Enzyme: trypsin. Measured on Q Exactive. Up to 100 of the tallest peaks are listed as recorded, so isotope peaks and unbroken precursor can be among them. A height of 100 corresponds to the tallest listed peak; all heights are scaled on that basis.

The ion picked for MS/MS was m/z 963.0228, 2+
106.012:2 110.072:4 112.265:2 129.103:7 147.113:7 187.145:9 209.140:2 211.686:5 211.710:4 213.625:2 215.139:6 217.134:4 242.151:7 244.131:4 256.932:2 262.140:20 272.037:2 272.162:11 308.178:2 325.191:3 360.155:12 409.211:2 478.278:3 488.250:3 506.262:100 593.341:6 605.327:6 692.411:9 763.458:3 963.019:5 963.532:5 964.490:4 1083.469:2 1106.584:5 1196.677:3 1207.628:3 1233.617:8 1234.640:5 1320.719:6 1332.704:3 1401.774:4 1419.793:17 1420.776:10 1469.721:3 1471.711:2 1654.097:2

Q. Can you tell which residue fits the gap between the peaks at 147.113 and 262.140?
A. The two peaks differ by 115.027; this matches aspartate (D), residue mass 115.027.

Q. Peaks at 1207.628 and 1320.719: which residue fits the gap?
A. With a residue mass of 113.084, leucine or isoleucine (L/I) matches the gap of 113.091.

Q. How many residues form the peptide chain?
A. 18 residues long.

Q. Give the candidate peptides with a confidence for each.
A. TIGLAHVADLDTIVPFDK (prob. 99%)

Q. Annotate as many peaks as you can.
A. 110.07 [immonium H] | 129.10 [y1-H2O] | 147.11 [y1] | 187.15 [a2] | 215.14 [b2] | 242.15 [internal GLA] | 244.13 [y2-H2O] | 262.14 [y2] | 272.16 [b3] | 360.16 [internal PFD] | 409.21 [y3] | 488.25 [y4-H2O] | 506.26 [y4] | 593.34 [b6] | 605.33 [y5] | 692.41 [b7] | 963.02 [p²⁺] | 1106.58 [b11] | 1207.63 [b12] | 1320.72 [b13] | 1332.70 [y12] | 1401.77 [b14-H2O] | 1419.79 [b14]

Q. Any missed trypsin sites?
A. No missed sites.

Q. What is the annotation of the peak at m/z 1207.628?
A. The ion at m/z 1207.628 is b12, corresponding to the first 12 residues (TIGLAHVADLDT), charge 1+.

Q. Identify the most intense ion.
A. That peak, m/z 506.262, is y4: the last 4 residues (PFDK), charge 1+.